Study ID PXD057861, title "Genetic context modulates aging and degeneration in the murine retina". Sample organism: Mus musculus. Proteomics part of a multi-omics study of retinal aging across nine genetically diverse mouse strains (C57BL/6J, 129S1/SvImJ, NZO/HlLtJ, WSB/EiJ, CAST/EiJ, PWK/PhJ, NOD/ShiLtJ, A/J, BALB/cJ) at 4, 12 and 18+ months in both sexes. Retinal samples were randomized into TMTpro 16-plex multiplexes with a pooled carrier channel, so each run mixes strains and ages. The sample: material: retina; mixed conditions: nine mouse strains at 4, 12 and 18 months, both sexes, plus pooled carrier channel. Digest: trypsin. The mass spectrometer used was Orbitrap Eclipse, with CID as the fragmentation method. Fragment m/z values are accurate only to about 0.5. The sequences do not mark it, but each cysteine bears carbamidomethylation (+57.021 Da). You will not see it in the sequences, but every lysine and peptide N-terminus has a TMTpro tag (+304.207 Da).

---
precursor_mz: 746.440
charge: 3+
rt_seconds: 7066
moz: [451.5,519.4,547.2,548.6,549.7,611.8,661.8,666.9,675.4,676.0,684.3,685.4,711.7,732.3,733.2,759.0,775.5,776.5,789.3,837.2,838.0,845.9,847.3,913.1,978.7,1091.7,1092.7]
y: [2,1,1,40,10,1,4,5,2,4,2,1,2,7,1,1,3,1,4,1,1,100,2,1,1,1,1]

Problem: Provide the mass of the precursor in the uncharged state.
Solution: It is 2236.298 Da, since (m/z − 1.00728) × 3 gives that value.

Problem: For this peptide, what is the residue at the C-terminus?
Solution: K, lysine.

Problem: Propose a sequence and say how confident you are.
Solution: TLFPSQIEELNLPK
Reliability: 99%
Other possibilities: none

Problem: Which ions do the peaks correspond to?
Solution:
548.6  y2
549.7  y2 M+1
661.8  y3
675.4  b9(2+)
732.3  b10(2+)
775.5  y4
776.5  y4 M+1
789.3  b11(2+)
845.9  b12(2+)

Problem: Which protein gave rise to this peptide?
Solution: Serine protease inhibitor A3K (Serpina3k, P07759), residues 301 to 314.

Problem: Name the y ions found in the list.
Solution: y2, y3 and y4.